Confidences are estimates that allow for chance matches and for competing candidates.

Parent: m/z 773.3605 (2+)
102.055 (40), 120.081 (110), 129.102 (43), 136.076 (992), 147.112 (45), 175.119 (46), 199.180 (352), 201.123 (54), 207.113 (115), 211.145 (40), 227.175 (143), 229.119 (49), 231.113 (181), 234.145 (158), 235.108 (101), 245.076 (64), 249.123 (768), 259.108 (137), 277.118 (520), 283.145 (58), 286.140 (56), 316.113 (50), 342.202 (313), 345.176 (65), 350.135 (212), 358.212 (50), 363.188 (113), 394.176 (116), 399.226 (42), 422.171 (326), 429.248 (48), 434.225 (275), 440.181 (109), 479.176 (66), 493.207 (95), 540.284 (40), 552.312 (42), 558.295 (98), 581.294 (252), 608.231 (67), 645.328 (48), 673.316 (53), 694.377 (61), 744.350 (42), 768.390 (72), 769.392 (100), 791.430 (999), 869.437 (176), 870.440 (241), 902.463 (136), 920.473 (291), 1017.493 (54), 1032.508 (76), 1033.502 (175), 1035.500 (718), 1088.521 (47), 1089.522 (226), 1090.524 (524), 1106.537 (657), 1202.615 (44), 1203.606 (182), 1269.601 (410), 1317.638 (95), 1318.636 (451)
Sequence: EFYADEPLFAESK (prob. 0.99)
Modified residues: none
Error: +1.9 ppm
Explained intensity: 68%
Protein match: starch synthase (Celly_1050, F0RES4)
Residues: 158-170
Neutral mass: 1544.706 Da
Peaks accounted for:
102.055 40 a1
120.081 110 F immonium
129.102 43 y1-H2O
136.076 992 Y immonium
147.112 45 y1
175.119 46 ?
199.180 352 ?
201.123 54 ?
207.113 115 int. YA-CO
211.145 40 int. PL
227.175 143 ?
229.119 49 ?
231.113 181 ?
234.145 158 y2
235.108 101 int. YA
245.076 64 int. DE
249.123 768 a2
259.108 137 b2-H2O
277.118 520 b2
283.145 58 ?
286.140 56 ?
316.113 50 int. ADE
342.202 313 ?
345.176 65 y3-H2O
350.135 212 int. YAD
358.212 50 int. PLF
363.188 113 y3
394.176 116 ?
399.226 42 ?
422.171 326 b3-H2O
429.248 48 int. PLFA
434.225 275 y4
440.181 109 b3
479.176 66 int. YADE
493.207 95 b4-H2O
540.284 40 ?
552.312 42 ?
558.295 98 int. PLFAE
581.294 252 y5
608.231 67 b5-H2O
645.328 48 int. PLFAES
673.316 53 ?
694.377 61 y6
744.350 42 ?
768.390 72 ?
769.392 100 ?
791.430 999 y7
869.437 176 ?
870.440 241 ?
902.463 136 y8-H2O
920.473 291 y8
1017.493 54 y9-H2O
1032.508 76 ?
1033.502 175 ?
1035.500 718 y9
1088.521 47 y10-H2O
1089.522 226 ?
1090.524 524 ?
1106.537 657 y10
1202.615 44 ?
1203.606 182 ?
1269.601 410 y11
1317.638 95 ?
1318.636 451 ?
Further peaks fit a co-eluting peptide: LIDLGYTSETIYR (2+, m/z 772.40): 175.119 [y1]; 227.175 [b2]; 342.202 [b3]; 552.312 [y4]; 768.390 [y6]; 869.437 [y7]; 1089.522 [y9]; 1317.638 [y11]

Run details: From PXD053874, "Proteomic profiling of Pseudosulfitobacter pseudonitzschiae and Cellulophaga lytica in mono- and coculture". Species listed for the study: Cellulophaga lytica and Pseudosulfitobacter pseudonitzschiae. Protease used: trypsin. Instrument and fragmentation method: Orbitrap Exploris 480, HCD.